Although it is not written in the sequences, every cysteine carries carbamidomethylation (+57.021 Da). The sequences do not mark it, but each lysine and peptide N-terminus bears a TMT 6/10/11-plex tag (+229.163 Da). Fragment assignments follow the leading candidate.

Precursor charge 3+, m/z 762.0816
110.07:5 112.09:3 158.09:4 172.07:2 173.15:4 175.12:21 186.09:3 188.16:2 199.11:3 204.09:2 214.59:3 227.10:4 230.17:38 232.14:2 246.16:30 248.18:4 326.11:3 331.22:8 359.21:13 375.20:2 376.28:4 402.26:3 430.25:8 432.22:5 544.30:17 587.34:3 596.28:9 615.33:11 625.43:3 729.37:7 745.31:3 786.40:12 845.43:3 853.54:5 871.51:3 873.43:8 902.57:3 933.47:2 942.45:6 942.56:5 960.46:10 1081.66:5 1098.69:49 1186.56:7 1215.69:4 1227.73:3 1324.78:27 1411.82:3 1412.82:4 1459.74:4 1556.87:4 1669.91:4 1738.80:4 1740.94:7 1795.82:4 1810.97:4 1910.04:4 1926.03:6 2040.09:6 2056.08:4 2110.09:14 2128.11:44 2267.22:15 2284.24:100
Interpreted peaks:
y1 +R	175.12
y2 +A	246.16
y3 +E	375.20
y6 +KAV	902.57
y8 +PV	1098.69
y9 +E	1227.73
y10 +P	1324.78
y11 +S	1411.82
y14 +NGS	1669.91
y15 +A	1740.94
y17 +AN	1926.03
b1 +E	359.21
b2 +A	430.25
b3 +N	544.30
b4 +A	615.33
b5 +N	729.37
b6 +G	786.40
b7 +S	873.43
b8 +S	960.46
b10 +PE	1186.56
b14	1810.97
b15 +V	1910.04
y1-NH3	158.09
y8-NH3	1081.66
b8-H2O	942.45
a1	331.22
a2	402.26
a4	587.34
a7	845.43
parent	2284.24
int. NG	172.07
int. AN	186.09
int. PE-CO	199.11
int. PE	227.10
int. PVKA	625.43
int. PVKAVE	853.54
immonium R-NH3	112.09
cleaved tag	230.17
y11 13C	1412.82
Putative peptide: EANANGSSPEPVKAVEAR
Confidence: confident
Alternative assignments: none found
Elemental formula: C91[13C]8H164N26[15N]2O33
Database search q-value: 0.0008
From protein: MAP7 domain-containing protein 1 (MAP7D1, Q3KQU3)
Position in protein: 735-752
Protein's organism: Homo sapiens
Order not fixed by the main ion series: P11-V12, K13-A14

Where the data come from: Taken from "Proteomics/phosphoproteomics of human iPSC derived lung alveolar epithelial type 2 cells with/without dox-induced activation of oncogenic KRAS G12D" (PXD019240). organism=Homo sapiens. The sample: strain: iPSC line with NKX2-1 GFP and SFTPC tdTomato reporters; material: iPSC-derived alveolar epithelial type 2 cells; genotype: doxycycline-inducible KRAS G12D in AAVS1; extract: whole proteome; tmt mix: doxycycline vs vehicle. Proteolysis: trypsin. Recorded on Q Exactive HF-X. Fragments with a clear isotope pattern were recalculated as singly charged ions.